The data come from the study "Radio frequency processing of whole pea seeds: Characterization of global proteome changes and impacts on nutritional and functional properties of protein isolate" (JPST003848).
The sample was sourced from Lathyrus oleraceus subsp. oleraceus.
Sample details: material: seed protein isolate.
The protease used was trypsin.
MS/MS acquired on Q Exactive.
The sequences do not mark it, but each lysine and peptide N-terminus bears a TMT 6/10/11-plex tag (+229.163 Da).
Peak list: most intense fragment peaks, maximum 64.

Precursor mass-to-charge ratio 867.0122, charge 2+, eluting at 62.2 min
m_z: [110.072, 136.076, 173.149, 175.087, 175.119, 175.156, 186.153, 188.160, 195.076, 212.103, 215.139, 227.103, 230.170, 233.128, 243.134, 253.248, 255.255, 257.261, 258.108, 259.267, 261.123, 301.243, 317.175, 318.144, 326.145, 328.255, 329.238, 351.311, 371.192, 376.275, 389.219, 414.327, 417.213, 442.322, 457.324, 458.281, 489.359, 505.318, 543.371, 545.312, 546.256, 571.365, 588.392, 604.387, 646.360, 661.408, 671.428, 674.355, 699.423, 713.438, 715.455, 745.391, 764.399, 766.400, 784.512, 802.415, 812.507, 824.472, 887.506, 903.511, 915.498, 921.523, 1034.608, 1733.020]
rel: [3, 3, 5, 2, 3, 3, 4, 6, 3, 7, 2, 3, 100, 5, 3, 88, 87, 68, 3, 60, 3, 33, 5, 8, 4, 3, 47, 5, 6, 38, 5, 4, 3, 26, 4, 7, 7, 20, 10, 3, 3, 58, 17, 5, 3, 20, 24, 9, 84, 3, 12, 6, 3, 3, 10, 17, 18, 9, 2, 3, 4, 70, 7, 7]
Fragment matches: 136.08 is imm. Y | 215.14 is int LE-28 | 230.17 is cleaved tag | 233.13 is int PY-28 | 243.13 is int LE | 258.11 is int EQ | 261.12 is int PY | 301.24 is a1 | 318.14 is int PYG | 329.24 is b1 | 371.19 is int LEQ | 376.28 is y1 | 414.33 is a2 | 417.21 is int PYGV | 442.32 is b2 | 505.32 is y2 | 543.37 is a3 | 546.26 is int PYGVE | 571.37 is b3 | 604.39 is y3 | 646.36 is y9^2+ | 661.41 is y4 | 671.43 is a4 | 699.42 is b4 | 784.51 is a5 | 812.51 is b5 | 824.47 is y5 | 903.51 is y6-18 | 921.52 is y6 | 1034.61 is y7 | 1733.02 is parent
Peptide call: VLEQIPYGVEK
Chance of being right: 0.90
Next best: none
Modifications: only the fixed ones
Elemental formula: C75[13C]8H135N15[15N]2O22
Error: -4.5 ppm
Matched intensity: 58%
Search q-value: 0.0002
Order not shown by the fragments: none